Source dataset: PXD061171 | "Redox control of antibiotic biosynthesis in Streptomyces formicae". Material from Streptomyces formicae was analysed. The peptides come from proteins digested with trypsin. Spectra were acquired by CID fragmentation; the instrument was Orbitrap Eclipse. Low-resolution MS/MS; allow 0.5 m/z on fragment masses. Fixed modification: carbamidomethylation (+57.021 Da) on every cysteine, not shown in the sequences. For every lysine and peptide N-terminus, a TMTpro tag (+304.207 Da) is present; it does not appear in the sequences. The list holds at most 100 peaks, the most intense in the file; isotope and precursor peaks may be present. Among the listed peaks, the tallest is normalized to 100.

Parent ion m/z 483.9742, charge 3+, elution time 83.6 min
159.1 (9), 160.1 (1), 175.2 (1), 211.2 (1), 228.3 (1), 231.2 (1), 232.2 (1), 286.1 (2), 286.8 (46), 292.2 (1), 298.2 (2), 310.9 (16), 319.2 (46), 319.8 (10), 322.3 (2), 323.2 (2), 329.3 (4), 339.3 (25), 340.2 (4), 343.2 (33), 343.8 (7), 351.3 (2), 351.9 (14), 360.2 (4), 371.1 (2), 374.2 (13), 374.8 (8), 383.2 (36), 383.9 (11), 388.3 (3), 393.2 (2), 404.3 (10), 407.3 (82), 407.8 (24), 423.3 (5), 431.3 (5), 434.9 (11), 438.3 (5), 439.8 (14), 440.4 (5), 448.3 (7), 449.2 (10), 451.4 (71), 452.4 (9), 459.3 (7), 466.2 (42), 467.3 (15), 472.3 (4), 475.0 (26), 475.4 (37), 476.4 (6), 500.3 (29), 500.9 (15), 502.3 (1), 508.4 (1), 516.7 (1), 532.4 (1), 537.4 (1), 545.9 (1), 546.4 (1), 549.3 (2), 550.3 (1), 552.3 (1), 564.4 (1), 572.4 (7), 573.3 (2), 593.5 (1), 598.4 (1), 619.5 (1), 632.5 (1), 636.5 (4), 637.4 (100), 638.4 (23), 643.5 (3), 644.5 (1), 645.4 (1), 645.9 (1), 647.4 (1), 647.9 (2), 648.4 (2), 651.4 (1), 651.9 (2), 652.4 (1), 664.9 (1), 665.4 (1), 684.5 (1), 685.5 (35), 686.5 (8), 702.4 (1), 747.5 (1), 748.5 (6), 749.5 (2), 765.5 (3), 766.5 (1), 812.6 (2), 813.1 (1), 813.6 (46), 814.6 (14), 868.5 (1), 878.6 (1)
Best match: GLPLQWK (confidence 99%)
Modifications: only the fixed ones
Calculated mass: 1448.9001 Da
Precursor mass error: +0.5 ppm
Intensity explained: 64%
Bond coverage: 5 of 6
Protein: Cytochrome (KY5_7053c, A0A291QK38)
Location: 150-156
Species: Streptomyces formicae
Measured neutral mass: 1448.901 Da
Order not fixed by the main ion series: G1-L2
Matched peaks:
637.4	y2
407.3	b5++
451.4	y1
813.6	b5
286.8	b3++
319.2	y2++
475.4	b2
383.2	y3++
685.5	b4
343.2	b4++
500.3	b6++
638.4	y2 M+1
814.6	b5 M+1
439.8	y4++
159.1	imm W
452.4	y1 M+1
686.5	b4 M+1
572.4	b3
748.5	y3-NH3
476.4	b2 M+1
765.5	y3
749.5	y3-NH3 M+1
573.3	b3 M+1
766.5	y3 M+1